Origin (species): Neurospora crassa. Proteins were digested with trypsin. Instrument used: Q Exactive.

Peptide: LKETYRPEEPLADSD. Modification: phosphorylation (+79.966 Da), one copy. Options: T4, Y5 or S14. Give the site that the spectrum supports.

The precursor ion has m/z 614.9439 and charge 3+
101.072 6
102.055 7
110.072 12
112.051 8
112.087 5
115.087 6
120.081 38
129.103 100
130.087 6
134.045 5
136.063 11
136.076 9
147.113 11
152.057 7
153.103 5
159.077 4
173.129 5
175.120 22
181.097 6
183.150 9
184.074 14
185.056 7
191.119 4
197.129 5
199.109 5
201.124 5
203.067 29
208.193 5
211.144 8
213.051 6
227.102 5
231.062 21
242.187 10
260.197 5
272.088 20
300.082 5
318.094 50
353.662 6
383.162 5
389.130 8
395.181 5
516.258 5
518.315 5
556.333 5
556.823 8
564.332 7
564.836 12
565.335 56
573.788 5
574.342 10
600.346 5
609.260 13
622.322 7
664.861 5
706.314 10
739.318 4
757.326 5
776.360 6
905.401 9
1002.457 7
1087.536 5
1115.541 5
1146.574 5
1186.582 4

The modified residue is S14: LKETYRPEEPLADS(+79.97)D. What is seen for b9^2+ at 573.788, b10^2+ at 622.322 and b9 at 1146.574 fits S14 and does not fit Y5. A modification at S14 accounts for b9^2+ at 573.788, b10^2+ at 622.322 and b9 at 1146.574, whereas one at T4 does not.

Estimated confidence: secure
Assignments: 102.055 -> imm. E | 112.087 -> imm. R-NH3 | 134.045 -> y1 | 136.076 -> imm. Y | 203.067 -> y2-H3PO4 | 242.187 -> b2 | 318.094 -> y3-H3PO4 | 389.130 -> y4-H3PO4 | 573.788 -> b9^2+ | 609.260 -> prec-NH3^3+ | 622.322 -> b10^2+ | 1146.574 -> b9